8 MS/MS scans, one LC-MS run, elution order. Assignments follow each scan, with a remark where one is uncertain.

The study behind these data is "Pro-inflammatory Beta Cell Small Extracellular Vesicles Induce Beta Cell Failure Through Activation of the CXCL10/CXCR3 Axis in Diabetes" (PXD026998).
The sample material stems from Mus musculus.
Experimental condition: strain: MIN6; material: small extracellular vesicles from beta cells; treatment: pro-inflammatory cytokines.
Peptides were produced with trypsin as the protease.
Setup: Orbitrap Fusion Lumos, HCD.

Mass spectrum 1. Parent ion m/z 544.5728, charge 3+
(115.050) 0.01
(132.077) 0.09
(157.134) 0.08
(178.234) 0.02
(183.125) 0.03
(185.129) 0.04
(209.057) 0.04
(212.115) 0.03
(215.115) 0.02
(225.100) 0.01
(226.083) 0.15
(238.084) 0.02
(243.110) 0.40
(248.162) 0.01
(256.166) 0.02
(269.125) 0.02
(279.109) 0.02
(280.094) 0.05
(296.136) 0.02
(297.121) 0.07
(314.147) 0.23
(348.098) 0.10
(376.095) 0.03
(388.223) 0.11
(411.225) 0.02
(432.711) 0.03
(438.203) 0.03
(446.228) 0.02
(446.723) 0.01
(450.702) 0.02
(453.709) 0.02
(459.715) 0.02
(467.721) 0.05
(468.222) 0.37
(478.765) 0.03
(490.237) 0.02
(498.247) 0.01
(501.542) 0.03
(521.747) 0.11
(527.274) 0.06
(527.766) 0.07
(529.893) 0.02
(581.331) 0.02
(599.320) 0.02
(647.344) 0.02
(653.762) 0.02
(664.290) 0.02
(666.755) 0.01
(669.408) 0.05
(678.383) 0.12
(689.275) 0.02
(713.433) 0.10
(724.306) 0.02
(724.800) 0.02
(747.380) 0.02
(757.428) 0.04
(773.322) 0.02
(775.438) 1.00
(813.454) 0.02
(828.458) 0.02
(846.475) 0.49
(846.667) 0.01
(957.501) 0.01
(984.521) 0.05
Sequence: no peptide assigned

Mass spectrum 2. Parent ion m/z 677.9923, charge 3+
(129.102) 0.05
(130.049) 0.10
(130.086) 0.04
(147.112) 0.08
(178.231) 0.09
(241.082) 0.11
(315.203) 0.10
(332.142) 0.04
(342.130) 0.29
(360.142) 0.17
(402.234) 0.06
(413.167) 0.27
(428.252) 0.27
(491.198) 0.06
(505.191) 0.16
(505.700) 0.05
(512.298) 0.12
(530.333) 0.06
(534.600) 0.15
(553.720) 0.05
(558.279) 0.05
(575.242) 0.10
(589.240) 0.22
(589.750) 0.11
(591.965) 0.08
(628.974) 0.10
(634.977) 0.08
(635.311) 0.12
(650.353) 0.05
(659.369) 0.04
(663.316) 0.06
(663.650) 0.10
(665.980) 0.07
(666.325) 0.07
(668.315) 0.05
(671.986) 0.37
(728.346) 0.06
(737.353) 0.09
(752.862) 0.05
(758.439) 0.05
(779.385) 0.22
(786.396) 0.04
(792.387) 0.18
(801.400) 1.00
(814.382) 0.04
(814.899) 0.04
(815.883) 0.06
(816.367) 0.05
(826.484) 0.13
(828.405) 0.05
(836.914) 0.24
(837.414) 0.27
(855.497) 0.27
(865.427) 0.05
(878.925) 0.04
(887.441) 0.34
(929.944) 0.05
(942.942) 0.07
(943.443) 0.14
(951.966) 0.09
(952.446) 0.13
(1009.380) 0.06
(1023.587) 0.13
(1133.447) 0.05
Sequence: S(+79.97)ETAPAETAAPAPVEKSPAK
Estimated probability: 0.75
Runners-up: SET(+79.97)APAETAAPAPVEKSPAK, probability 0.05
Marked peaks for the leading candidate:
(129.102) 0.05 y1-H2O
(130.049) 0.10 ?
(130.086) 0.04 y1-NH3
(147.112) 0.08 y1
(178.231) 0.09 ?
(241.082) 0.11 ?
(315.203) 0.10 y3
(332.142) 0.04 ?
(342.130) 0.29 ?
(360.142) 0.17 ?
(402.234) 0.06 y4
(413.167) 0.27 ?
(428.252) 0.27 y8++
(491.198) 0.06 ?
(505.191) 0.16 ?
(505.700) 0.05 ?
(512.298) 0.12 y10++
(530.333) 0.06 y5
(534.600) 0.15 ?
(553.720) 0.05 ?
(558.279) 0.05 ?
(575.242) 0.10 ?
(589.240) 0.22 ?
(589.750) 0.11 ?
(591.965) 0.08 ?
(628.974) 0.10 ?
(634.977) 0.08 ?
(635.311) 0.12 ?
(650.353) 0.05 ?
(659.369) 0.04 y6
(663.316) 0.06 ?
(663.650) 0.10 ?
(665.980) 0.07 ?
(666.325) 0.07 ?
(668.315) 0.05 ?
(671.986) 0.37 precursor-H2O+++
(728.346) 0.06 ?
(737.353) 0.09 ?
(752.862) 0.05 ?
(758.439) 0.05 y7
(779.385) 0.22 ?
(786.396) 0.04 ?
(792.387) 0.18 ?
(801.400) 1.00 ?
(814.382) 0.04 ?
(814.899) 0.04 ?
(815.883) 0.06 b16++
(816.367) 0.05 ?
(826.484) 0.13 ?
(828.405) 0.05 ?
(836.914) 0.24 ?
(837.414) 0.27 ?
(855.497) 0.27 y8
(865.427) 0.05 ?
(878.925) 0.04 ?
(887.441) 0.34 ?
(929.944) 0.05 ?
(942.942) 0.07 ?
(943.443) 0.14 b19++
(951.966) 0.09 ?
(952.446) 0.13 ?
(1009.380) 0.06 b10
(1023.587) 0.13 y10
(1133.447) 0.05 ?

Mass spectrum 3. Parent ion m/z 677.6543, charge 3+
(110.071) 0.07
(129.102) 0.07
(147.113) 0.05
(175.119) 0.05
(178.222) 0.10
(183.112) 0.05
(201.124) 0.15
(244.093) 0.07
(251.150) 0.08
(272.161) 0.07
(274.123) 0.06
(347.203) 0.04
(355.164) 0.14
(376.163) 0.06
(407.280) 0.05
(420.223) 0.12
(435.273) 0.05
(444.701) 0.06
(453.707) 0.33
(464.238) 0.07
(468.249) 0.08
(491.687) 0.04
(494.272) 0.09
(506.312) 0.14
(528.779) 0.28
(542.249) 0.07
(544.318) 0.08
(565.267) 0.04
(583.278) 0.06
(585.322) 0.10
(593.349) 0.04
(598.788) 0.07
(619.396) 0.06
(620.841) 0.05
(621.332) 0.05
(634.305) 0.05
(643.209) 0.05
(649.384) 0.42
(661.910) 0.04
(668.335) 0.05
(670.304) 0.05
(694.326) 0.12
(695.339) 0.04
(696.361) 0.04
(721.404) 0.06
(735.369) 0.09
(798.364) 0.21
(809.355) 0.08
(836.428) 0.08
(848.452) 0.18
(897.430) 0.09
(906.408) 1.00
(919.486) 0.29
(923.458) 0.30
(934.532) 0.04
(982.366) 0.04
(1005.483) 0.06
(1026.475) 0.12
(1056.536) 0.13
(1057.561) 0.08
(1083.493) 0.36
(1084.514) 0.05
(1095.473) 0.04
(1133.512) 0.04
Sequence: EVPAADLSDQVPDTESETK
Estimated probability: 0.99
Marked peaks:
(110.071) 0.07 ?
(129.102) 0.07 y1-H2O
(147.113) 0.05 y1
(175.119) 0.05 ?
(178.222) 0.10 ?
(183.112) 0.05 ?
(201.124) 0.15 a2
(244.093) 0.07 ?
(251.150) 0.08 ?
(272.161) 0.07 ?
(274.123) 0.06 ?
(347.203) 0.04 ?
(355.164) 0.14 int. PAAD
(376.163) 0.06 ?
(407.280) 0.05 ?
(420.223) 0.12 ?
(435.273) 0.05 ?
(444.701) 0.06 y8-H2O++
(453.707) 0.33 y8++
(464.238) 0.07 y4
(468.249) 0.08 b5
(491.687) 0.04 ?
(494.272) 0.09 ?
(506.312) 0.14 ?
(528.779) 0.28 ?
(542.249) 0.07 ?
(544.318) 0.08 ?
(565.267) 0.04 b6-H2O
(583.278) 0.06 b6
(585.322) 0.10 ?
(593.349) 0.04 ?
(598.788) 0.07 ?
(619.396) 0.06 ?
(620.841) 0.05 ?
(621.332) 0.05 ?
(634.305) 0.05 ?
(643.209) 0.05 ?
(649.384) 0.42 ?
(661.910) 0.04 ?
(668.335) 0.05 ?
(670.304) 0.05 ?
(694.326) 0.12 y6
(695.339) 0.04 ?
(696.361) 0.04 b7
(721.404) 0.06 ?
(735.369) 0.09 ?
(798.364) 0.21 ?
(809.355) 0.08 y7
(836.428) 0.08 ?
(848.452) 0.18 ?
(897.430) 0.09 ?
(906.408) 1.00 y8
(919.486) 0.29 ?
(923.458) 0.30 ?
(934.532) 0.04 ?
(982.366) 0.04 ?
(1005.483) 0.06 y9
(1026.475) 0.12 b10
(1056.536) 0.13 ?
(1057.561) 0.08 ?
(1083.493) 0.36 ?
(1084.514) 0.05 ?
(1095.473) 0.04 ?
(1133.512) 0.04 ?

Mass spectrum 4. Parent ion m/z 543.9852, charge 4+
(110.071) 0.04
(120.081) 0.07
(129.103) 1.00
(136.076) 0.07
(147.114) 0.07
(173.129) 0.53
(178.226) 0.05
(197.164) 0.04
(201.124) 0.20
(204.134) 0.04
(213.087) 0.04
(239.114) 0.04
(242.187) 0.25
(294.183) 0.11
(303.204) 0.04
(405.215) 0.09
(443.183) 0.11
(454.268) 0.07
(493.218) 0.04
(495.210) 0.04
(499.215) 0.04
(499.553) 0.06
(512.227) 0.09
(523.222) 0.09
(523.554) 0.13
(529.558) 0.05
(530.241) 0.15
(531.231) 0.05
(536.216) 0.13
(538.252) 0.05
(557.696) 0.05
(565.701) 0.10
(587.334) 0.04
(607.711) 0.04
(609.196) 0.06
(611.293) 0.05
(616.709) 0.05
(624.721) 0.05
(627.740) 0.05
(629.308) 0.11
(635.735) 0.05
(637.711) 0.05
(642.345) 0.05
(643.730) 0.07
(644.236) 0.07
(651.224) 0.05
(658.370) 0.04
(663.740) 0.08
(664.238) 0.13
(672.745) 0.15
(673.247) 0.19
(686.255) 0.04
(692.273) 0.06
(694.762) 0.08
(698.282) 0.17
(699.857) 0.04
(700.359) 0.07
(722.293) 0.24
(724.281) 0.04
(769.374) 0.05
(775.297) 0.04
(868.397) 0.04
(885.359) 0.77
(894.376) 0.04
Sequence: HTFSGVASVESSSGEAFHVGK plus an iron(III) ion in place of three protons (+52.911 Da), site not determined
Estimated probability: 0.75
Marked peaks:
(110.071) 0.04 H immonium
(120.081) 0.07 F immonium
(129.103) 1.00 y1-H2O
(136.076) 0.07 ?
(147.114) 0.07 y1
(173.129) 0.53 ?
(178.226) 0.05 ?
(197.164) 0.04 ?
(201.124) 0.20 ?
(204.134) 0.04 y2
(213.087) 0.04 ?
(239.114) 0.04 b2
(242.187) 0.25 ?
(294.183) 0.11 ?
(303.204) 0.04 y3
(405.215) 0.09 ?
(443.183) 0.11 ?
(454.268) 0.07 ?
(493.218) 0.04 ?
(495.210) 0.04 ?
(499.215) 0.04 ?
(499.553) 0.06 ?
(512.227) 0.09 b5-H2O
(523.222) 0.09 ?
(523.554) 0.13 ?
(529.558) 0.05 ?
(530.241) 0.15 b5
(531.231) 0.05 ?
(536.216) 0.13 ?
(538.252) 0.05 ?
(557.696) 0.05 ?
(565.701) 0.10 ?
(587.334) 0.04 y5
(607.711) 0.04 ?
(609.196) 0.06 ?
(611.293) 0.05 b6-H2O
(616.709) 0.05 ?
(624.721) 0.05 ?
(627.740) 0.05 ?
(629.308) 0.11 b6
(635.735) 0.05 y12-NH3++
(637.711) 0.05 ?
(642.345) 0.05 ?
(643.730) 0.07 ?
(644.236) 0.07 ?
(651.224) 0.05 ?
(658.370) 0.04 y6
(663.740) 0.08 ?
(664.238) 0.13 ?
(672.745) 0.15 ?
(673.247) 0.19 ?
(686.255) 0.04 ?
(692.273) 0.06 ?
(694.762) 0.08 ?
(698.282) 0.17 ?
(699.857) 0.04 ?
(700.359) 0.07 ?
(722.293) 0.24 ?
(724.281) 0.04 ?
(769.374) 0.05 b8-H2O
(775.297) 0.04 ?
(868.397) 0.04 ?
(885.359) 0.77 ?
(894.376) 0.04 y18++

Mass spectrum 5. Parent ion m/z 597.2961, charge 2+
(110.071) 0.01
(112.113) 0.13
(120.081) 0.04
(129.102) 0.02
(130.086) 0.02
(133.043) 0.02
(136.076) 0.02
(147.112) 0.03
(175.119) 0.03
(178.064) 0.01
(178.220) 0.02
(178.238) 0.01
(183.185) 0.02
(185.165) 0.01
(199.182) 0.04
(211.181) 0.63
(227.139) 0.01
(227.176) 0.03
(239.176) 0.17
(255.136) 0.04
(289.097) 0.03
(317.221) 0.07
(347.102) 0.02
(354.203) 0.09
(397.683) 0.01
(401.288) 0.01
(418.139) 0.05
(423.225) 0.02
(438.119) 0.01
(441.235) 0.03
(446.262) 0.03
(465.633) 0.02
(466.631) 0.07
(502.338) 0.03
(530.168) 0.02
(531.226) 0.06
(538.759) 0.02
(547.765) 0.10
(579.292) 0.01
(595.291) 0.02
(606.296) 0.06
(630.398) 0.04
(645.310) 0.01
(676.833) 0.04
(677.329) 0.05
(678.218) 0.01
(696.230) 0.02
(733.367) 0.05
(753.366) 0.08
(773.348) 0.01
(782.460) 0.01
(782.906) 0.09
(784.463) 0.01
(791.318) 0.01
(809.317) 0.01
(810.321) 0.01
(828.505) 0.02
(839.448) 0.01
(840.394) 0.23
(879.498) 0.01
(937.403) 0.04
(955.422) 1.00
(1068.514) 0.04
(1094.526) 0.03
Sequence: (+26.02)-VLDSFC(+57.02)EGLK
Estimated probability: 0.35
Marked peaks:
(110.071) 0.01 ?
(112.113) 0.13 ?
(120.081) 0.04 F immonium
(129.102) 0.02 y1-H2O
(130.086) 0.02 y1-NH3
(133.043) 0.02 C(cam) immonium
(136.076) 0.02 ?
(147.112) 0.03 y1
(175.119) 0.03 ?
(178.064) 0.01 ?
(178.220) 0.02 ?
(178.238) 0.01 ?
(183.185) 0.02 ?
(185.165) 0.01 ?
(199.182) 0.04 ?
(211.181) 0.63 a2
(227.139) 0.01 ?
(227.176) 0.03 ?
(239.176) 0.17 b2
(255.136) 0.04 ?
(289.097) 0.03 ?
(317.221) 0.07 y3
(347.102) 0.02 int. C(+57.02)EG
(354.203) 0.09 b3
(397.683) 0.01 ?
(401.288) 0.01 ?
(418.139) 0.05 ?
(423.225) 0.02 b4-H2O
(438.119) 0.01 ?
(441.235) 0.03 b4
(446.262) 0.03 y4
(465.633) 0.02 ?
(466.631) 0.07 ?
(502.338) 0.03 ?
(530.168) 0.02 ?
(531.226) 0.06 ?
(538.759) 0.02 ?
(547.765) 0.10 ?
(579.292) 0.01 ?
(595.291) 0.02 ?
(606.296) 0.06 y5
(630.398) 0.04 ?
(645.310) 0.01 ?
(676.833) 0.04 ?
(677.329) 0.05 ?
(678.218) 0.01 ?
(696.230) 0.02 ?
(733.367) 0.05 ?
(753.366) 0.08 y6
(773.348) 0.01 ?
(782.460) 0.01 ?
(782.906) 0.09 ?
(784.463) 0.01 ?
(791.318) 0.01 ?
(809.317) 0.01 ?
(810.321) 0.01 ?
(828.505) 0.02 ?
(839.448) 0.01 ?
(840.394) 0.23 y7
(879.498) 0.01 ?
(937.403) 0.04 y8-H2O
(955.422) 1.00 y8
(1068.514) 0.04 y9
(1094.526) 0.03 ?

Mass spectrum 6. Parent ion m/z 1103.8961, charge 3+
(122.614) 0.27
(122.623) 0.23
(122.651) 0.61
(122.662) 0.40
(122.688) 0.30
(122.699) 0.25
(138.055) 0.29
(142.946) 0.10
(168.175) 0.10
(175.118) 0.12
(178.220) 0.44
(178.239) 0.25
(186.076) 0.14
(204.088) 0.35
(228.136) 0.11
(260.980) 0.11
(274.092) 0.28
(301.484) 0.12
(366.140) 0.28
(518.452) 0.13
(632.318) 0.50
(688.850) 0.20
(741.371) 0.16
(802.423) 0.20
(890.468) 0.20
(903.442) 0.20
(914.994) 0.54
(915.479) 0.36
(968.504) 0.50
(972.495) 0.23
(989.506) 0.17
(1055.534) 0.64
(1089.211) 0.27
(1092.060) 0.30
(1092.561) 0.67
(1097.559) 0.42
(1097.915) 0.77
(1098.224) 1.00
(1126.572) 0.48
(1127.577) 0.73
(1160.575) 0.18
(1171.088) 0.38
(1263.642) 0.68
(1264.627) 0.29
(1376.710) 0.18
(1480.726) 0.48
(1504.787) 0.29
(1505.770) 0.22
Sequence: ARFSWIEVTFENPQVQIHASPEHVVMTR picked at isotope +1
Estimated probability: 0.90
Marked peaks:
(122.614) 0.27 ?
(122.623) 0.23 ?
(122.651) 0.61 ?
(122.662) 0.40 ?
(122.688) 0.30 ?
(122.699) 0.25 ?
(138.055) 0.29 ?
(142.946) 0.10 ?
(168.175) 0.10 ?
(175.118) 0.12 y1
(178.220) 0.44 ?
(178.239) 0.25 ?
(186.076) 0.14 ?
(204.088) 0.35 ?
(228.136) 0.11 int. QV
(260.980) 0.11 ?
(274.092) 0.28 ?
(301.484) 0.12 ?
(366.140) 0.28 ?
(518.452) 0.13 ?
(632.318) 0.50 y11++
(688.850) 0.20 y12++
(741.371) 0.16 ?
(802.423) 0.20 y14++
(890.468) 0.20 b7
(903.442) 0.20 ?
(914.994) 0.54 y16++
(915.479) 0.36 ?
(968.504) 0.50 y8
(972.495) 0.23 b8-NH3
(989.506) 0.17 b8
(1055.534) 0.64 y9
(1089.211) 0.27 ?
(1092.060) 0.30 b18++
(1092.561) 0.67 b18++ iso1
(1097.559) 0.42 precursor-H2O+++
(1097.915) 0.77 ?
(1098.224) 1.00 ?
(1126.572) 0.48 y10
(1127.577) 0.73 b19++
(1160.575) 0.18 y20++
(1171.088) 0.38 b20++
(1263.642) 0.68 y11
(1264.627) 0.29 ?
(1376.710) 0.18 y12
(1480.726) 0.48 b12
(1504.787) 0.29 y13
(1505.770) 0.22 ?

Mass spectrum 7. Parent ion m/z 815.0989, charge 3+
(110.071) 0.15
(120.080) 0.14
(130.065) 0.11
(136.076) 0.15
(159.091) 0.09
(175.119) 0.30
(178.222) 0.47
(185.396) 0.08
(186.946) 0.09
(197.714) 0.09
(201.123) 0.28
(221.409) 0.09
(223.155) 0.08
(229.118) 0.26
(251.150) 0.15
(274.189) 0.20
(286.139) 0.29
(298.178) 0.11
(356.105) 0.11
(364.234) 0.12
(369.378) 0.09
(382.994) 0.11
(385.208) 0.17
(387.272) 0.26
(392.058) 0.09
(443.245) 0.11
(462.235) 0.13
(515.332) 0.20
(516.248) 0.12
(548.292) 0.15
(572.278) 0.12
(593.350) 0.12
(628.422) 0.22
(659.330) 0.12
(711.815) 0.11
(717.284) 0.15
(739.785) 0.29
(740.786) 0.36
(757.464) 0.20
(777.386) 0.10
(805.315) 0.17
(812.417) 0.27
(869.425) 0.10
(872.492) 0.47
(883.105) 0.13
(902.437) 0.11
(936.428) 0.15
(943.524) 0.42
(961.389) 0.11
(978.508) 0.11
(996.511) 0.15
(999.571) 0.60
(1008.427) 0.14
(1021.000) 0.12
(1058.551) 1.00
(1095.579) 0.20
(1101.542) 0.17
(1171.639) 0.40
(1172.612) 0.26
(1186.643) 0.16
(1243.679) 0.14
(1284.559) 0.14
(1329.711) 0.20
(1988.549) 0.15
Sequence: DLGVGEQITTVSAIDADELQLVR picked at isotope +1
Estimated probability: 0.99
Marked peaks:
(110.071) 0.15 ?
(120.080) 0.14 ?
(130.065) 0.11 ?
(136.076) 0.15 ?
(159.091) 0.09 ?
(175.119) 0.30 y1
(178.222) 0.47 ?
(185.396) 0.08 ?
(186.946) 0.09 ?
(197.714) 0.09 ?
(201.123) 0.28 a2
(221.409) 0.09 ?
(223.155) 0.08 ?
(229.118) 0.26 b2
(251.150) 0.15 ?
(274.189) 0.20 y2
(286.139) 0.29 b3
(298.178) 0.11 ?
(356.105) 0.11 ?
(364.234) 0.12 ?
(369.378) 0.09 ?
(382.994) 0.11 ?
(385.208) 0.17 b4
(387.272) 0.26 y3
(392.058) 0.09 ?
(443.245) 0.11 ?
(462.235) 0.13 ?
(515.332) 0.20 y4
(516.248) 0.12 ?
(548.292) 0.15 ?
(572.278) 0.12 ?
(593.350) 0.12 ?
(628.422) 0.22 y5
(659.330) 0.12 ?
(711.815) 0.11 ?
(717.284) 0.15 ?
(739.785) 0.29 ?
(740.786) 0.36 ?
(757.464) 0.20 y6
(777.386) 0.10 ?
(805.315) 0.17 ?
(812.417) 0.27 b8
(869.425) 0.10 ?
(872.492) 0.47 y7
(883.105) 0.13 ?
(902.437) 0.11 ?
(936.428) 0.15 ?
(943.524) 0.42 y8
(961.389) 0.11 ?
(978.508) 0.11 ?
(996.511) 0.15 b10-H2O
(999.571) 0.60 ?
(1008.427) 0.14 ?
(1021.000) 0.12 ?
(1058.551) 1.00 y9
(1095.579) 0.20 b11-H2O
(1101.542) 0.17 ?
(1171.639) 0.40 y10
(1172.612) 0.26 ?
(1186.643) 0.16 ?
(1243.679) 0.14 ?
(1284.559) 0.14 ?
(1329.711) 0.20 y12
(1988.549) 0.15 ?

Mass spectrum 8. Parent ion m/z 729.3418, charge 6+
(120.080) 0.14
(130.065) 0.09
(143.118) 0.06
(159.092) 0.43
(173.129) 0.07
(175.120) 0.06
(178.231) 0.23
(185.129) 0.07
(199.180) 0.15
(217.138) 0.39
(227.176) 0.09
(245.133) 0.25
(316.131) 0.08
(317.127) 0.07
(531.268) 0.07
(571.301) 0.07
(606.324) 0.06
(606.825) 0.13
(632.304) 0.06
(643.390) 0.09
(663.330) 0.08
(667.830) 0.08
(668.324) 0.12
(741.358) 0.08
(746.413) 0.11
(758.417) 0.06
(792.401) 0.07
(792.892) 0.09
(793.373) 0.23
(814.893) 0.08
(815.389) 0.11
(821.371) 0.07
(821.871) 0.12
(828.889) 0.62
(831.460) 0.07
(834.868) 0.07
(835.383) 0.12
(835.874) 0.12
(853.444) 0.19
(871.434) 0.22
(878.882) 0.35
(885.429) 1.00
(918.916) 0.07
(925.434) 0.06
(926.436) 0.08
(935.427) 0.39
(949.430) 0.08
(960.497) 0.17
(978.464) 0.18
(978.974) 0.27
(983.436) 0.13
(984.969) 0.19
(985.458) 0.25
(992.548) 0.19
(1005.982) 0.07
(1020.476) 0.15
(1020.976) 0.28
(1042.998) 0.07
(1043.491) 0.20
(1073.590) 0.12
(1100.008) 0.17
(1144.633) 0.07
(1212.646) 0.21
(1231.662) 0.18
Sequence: GEVRPELGSREDMEALWENMAVIDC(+57.02)FASDHAPHTLEEK picked at isotope +2
Estimated probability: 0.90
Marked peaks:
(120.080) 0.14 F immonium
(130.065) 0.09 ?
(143.118) 0.06 ?
(159.092) 0.43 W immonium
(173.129) 0.07 ?
(175.120) 0.06 ?
(178.231) 0.23 ?
(185.129) 0.07 int. AL
(199.180) 0.15 ?
(217.138) 0.39 ?
(227.176) 0.09 ?
(245.133) 0.25 ?
(316.131) 0.08 int. WE
(317.127) 0.07 int. NMA
(531.268) 0.07 y9++
(571.301) 0.07 ?
(606.324) 0.06 ?
(606.825) 0.13 ?
(632.304) 0.06 y11++
(643.390) 0.09 ?
(663.330) 0.08 b12++
(667.830) 0.08 y12++
(668.324) 0.12 b6
(741.358) 0.08 y13++
(746.413) 0.11 ?
(758.417) 0.06 ?
(792.401) 0.07 ?
(792.892) 0.09 ?
(793.373) 0.23 b14++
(814.893) 0.08 ?
(815.389) 0.11 ?
(821.371) 0.07 y14++
(821.871) 0.12 y14++ iso1
(828.889) 0.62 b15++
(831.460) 0.07 ?
(834.868) 0.07 ?
(835.383) 0.12 ?
(835.874) 0.12 ?
(853.444) 0.19 y7
(871.434) 0.22 ?
(878.882) 0.35 y15++
(885.429) 1.00 b16++
(918.916) 0.07 ?
(925.434) 0.06 ?
(926.436) 0.08 y16-H2O++
(935.427) 0.39 y16++
(949.430) 0.08 ?
(960.497) 0.17 ?
(978.464) 0.18 b17++
(978.974) 0.27 b17++ iso1
(983.436) 0.13 ?
(984.969) 0.19 y17++
(985.458) 0.25 ?
(992.548) 0.19 ?
(1005.982) 0.07 ?
(1020.476) 0.15 y18++
(1020.976) 0.28 y18++ iso1
(1042.998) 0.07 b18++
(1043.491) 0.20 b18++ iso1
(1073.590) 0.12 ?
(1100.008) 0.17 b19++
(1144.633) 0.07 ?
(1212.646) 0.21 ?
(1231.662) 0.18 ?